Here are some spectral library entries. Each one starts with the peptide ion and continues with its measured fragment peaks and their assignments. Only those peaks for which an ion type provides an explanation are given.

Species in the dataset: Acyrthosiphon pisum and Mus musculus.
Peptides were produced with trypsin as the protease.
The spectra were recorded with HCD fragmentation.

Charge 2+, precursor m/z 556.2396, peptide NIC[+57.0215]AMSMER
112.087 : 26 <immonium R-NH3>; 133.043 : 150 <immonium C(cam)>; 158.092 : 40 <y1-NH3>; 175.119 : 261 <y1>; 200.139 : 842 <a2>; 204.080 : 82 <int. C[+57.0215]A-CO>; 219.080 : 32 <int. MS>; 228.134 : 99 <b2>; 232.075 : 101 <int. C[+57.0215]A>; 261.091 : 20 <int. ME>;
287.135 : 55 <y2-NH3>; 290.117 : 22 <int. AMS>; 304.161 : 25 <y2>; 348.123 : 17 <int. SME>; 363.116 : 48 <int. C[+57.0215]AM>; 388.165 : 41 <b3>; 418.176 : 37 <y3-NH3>; 435.202 : 42 <y3>; 450.148 : 37 <int. C[+57.0215]AMS>; 505.211 : 32 <y4-NH3>;
522.234 : 166 <y4>; 636.248 : 23 <y5-NH3>; 653.274 : 285 <y5>; 707.285 : 17 <y6-NH3>; 724.311 : 417 <y6>; 866.331 : 46 <y7-H2O>; 867.316 : 59 <y7-NH3>; 884.342 : 999 <y7>
Estimated probability: 99%

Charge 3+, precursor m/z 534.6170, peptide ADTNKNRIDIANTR
112.087 : 201 <immonium R-NH3>; 158.092 : 187 <y1-NH3>; 159.076 : 404 <a2>; 175.119 : 997 <y1>; 187.071 : 371 <b2>; 390.210 : 184 <y3>; 461.247 : 534 <y4>; 536.796 : 783 <y9 2+>; 574.331 : 746 <y5>; 592.330 : 175 <y10-NH3 2+>;
600.844 : 999 <y10 2+>; 649.350 : 393 <y11-NH3 2+>; 657.865 : 965 <y11 2+>; 689.356 : 364 <y6>; 699.878 : 276 <y12-NH3 2+>; 708.388 : 951 <y12 2+>; 757.392 : 234 <y13-NH3 2+>; 765.901 : 346 <y13 2+>; 802.441 : 230 <y7>
Estimated probability: 99%

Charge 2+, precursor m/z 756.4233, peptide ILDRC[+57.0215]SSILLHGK
110.071 : 999 <immonium H>; 129.102 : 60 <y1-H2O>; 147.113 : 20 <y1>; 167.093 : 19 <int. HG-CO>; 186.124 : 41 <y2-H2O>; 195.088 : 163 <int. HG>; 199.180 : 43 <a2>; 204.134 : 227 <y2>; 223.155 : 30 <int. LH-CO>; 251.150 : 68 <int. LH>;
308.172 : 20 <int. LHG>; 323.183 : 60 <y3-H2O>; 341.193 : 407 <y3>; 407.697 : 21 <b7-H2O 2+>; 416.703 : 24 <b7 2+>; 419.240 : 65 <y8-NH3 2+>; 454.277 : 73 <y4>; 473.245 : 31 <b8 2+>; 498.303 : 29 <b4>; 529.787 : 21 <b9 2+>;
567.361 : 36 <y5>; 585.824 : 41 <y10 2+>; 654.858 : 50 <b11 2+>; 683.369 : 54 <b12 2+>; 747.416 : 71 <p-H2O 2+>; 804.403 : 19 <a7>; 814.387 : 40 <b7-H2O>; 815.372 : 22 <b7-NH3>; 832.398 : 156 <b7>; 917.487 : 150 <a8>;
927.472 : 20 <b8-H2O>; 928.457 : 26 <b8-NH3>; 945.482 : 383 <b8>; 1014.539 : 18 <y9>; 1030.572 : 269 <a9>; 1041.541 : 18 <b9-NH3>; 1058.566 : 655 <b9>; 1143.655 : 708 <a10>; 1153.633 : 21 <b10-H2O>; 1171.649 : 938 <b10>;
1268.641 : 23 <y11-NH3>; 1280.714 : 70 <a11>; 1308.709 : 87 <b11>
Estimated probability: 99%

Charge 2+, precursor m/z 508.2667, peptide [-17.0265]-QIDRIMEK
112.087 : 58 <immonium R-NH3>; 129.102 : 896 <y1-H2O>; 130.086 : 654 <y1-NH3>; 147.113 : 503 <y1>; 197.128 : 190 <a2>; 248.629 : 73 <b4 2+>; 258.145 : 312 <y2-H2O>; 276.155 : 102 <y2>; 338.694 : 50 <y5 2+>; 340.150 : 54 <b3>;
407.196 : 78 <y3>; 468.257 : 70 <a4>; 479.225 : 181 <b4-NH3>; 496.251 : 999 <b4>; 530.274 : 47 <int. RIME>; 581.340 : 327 <a5>; 592.309 : 86 <b5-NH3>; 609.335 : 574 <b5>; 712.381 : 645 <a6>; 740.375 : 638 <b6>;
774.381 : 48 <y6-NH3>; 791.409 : 56 <y6>; 841.423 : 846 <a7>; 869.418 : 550 <b7>
Estimated probability: 99%

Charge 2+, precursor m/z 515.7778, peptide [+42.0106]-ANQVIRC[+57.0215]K
114.055 : 514 <b1>; 129.102 : 111 <y1-H2O>; 228.098 : 305 <b2>; 307.143 : 141 <y2>; 356.156 : 233 <b3>; 393.718 : 185 <y6-NH3 2+>; 402.231 : 74 <y6 2+>; 446.218 : 110 <y3-NH3>; 455.225 : 66 <b4>; 459.253 : 92 <y7 2+>;
463.245 : 395 <y3>; 558.318 : 74 <y4-H2O>; 559.301 : 142 <y4-NH3>; 576.328 : 995 <y4>; 658.371 : 95 <y5-NH3>; 675.397 : 999 <y5>; 786.430 : 289 <y6-NH3>; 803.455 : 446 <y6>; 900.473 : 136 <y7-NH3>; 917.498 : 168 <y7>
Estimated probability: 99%